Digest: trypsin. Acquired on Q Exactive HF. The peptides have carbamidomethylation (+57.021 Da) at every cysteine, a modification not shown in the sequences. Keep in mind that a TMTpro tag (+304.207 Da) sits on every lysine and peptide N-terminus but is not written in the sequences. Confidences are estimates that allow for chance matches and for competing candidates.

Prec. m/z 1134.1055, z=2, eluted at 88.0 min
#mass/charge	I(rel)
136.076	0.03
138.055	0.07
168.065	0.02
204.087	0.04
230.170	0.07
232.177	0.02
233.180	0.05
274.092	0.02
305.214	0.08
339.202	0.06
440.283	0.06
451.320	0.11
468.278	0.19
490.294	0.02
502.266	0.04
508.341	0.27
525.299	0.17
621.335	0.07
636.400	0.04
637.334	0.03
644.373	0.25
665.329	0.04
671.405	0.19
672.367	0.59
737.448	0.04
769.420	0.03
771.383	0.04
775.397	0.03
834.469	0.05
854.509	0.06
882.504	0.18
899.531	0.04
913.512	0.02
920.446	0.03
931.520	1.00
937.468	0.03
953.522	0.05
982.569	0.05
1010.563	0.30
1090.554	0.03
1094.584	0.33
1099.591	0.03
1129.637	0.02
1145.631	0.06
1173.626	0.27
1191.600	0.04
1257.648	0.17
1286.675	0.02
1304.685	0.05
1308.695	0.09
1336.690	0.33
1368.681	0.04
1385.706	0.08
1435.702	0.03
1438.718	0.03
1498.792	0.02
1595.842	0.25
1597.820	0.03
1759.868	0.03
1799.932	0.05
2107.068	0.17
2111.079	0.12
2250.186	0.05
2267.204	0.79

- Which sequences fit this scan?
  YGFPLQYYPYYGK [99%]

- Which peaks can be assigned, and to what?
  136.08 immonium Y | 305.21 intact tag | 339.20 PLQ internal | 440.28 a1 | 451.32 y1 | 468.28 b1 | 502.27 PLQY internal | 508.34 y2 | 525.30 b2 | 644.37 a3 | 665.33 PLQYY internal | 671.41 y3 | 672.37 b3 | 769.42 b4 | 834.47 y4 | 854.51 a5 | 882.50 b5 | 931.52 y5 | 982.57 a6 | 1010.56 b6 | 1094.58 y6 | 1145.63 a7 | 1173.63 b7 | 1257.65 y7 | 1308.70 a8 | 1336.69 b8 | 1368.68 y8-NH3 | 1385.71 y8 | 1498.79 y9 | 1595.84 y10 | 1759.87 b11 | 1799.93 y12 | 2267.20 p